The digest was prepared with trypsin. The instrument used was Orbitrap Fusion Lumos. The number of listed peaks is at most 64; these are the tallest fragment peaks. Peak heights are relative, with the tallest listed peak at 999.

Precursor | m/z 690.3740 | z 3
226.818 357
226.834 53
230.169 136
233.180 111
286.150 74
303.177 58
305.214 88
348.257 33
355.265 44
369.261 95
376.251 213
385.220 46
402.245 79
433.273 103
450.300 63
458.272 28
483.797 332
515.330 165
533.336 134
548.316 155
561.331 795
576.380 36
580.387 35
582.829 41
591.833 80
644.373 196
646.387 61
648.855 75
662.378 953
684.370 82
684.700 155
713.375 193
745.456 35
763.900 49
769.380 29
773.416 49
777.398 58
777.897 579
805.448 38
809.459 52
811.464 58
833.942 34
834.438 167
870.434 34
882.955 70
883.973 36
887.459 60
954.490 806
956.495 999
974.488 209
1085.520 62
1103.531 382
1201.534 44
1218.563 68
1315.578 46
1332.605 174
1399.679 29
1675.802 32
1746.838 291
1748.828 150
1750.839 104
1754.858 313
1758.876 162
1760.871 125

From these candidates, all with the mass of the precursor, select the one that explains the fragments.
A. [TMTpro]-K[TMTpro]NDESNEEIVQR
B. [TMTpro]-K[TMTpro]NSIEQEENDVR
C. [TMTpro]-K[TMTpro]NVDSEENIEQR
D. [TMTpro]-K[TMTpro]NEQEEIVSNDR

A. How many b and y ions match? 19 for A, 3 for B, 6 for C and 3 for D.

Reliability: high
Marked peaks:
777.897 b8++
1103.531 y9
483.797 b3++
974.488 y8
644.373 y5
713.375 b7++
1332.605 y11
834.438 b9++
515.330 y4
548.316 b4++
684.700 p-NH3+++
369.261 b1++
305.214 intact tag
684.370 p-H2O+++
591.833 b5++
402.245 y3
648.855 b6++
286.150 y2-NH3
1218.563 y10
1085.520 y9-H2O
887.459 y7
303.177 y2
773.416 y6
1315.578 y11-NH3
385.220 y3-NH3
1201.534 y10-NH3
582.829 b5-H2O++
883.973 b10++
870.434 y7-NH3
769.380 b8-NH3++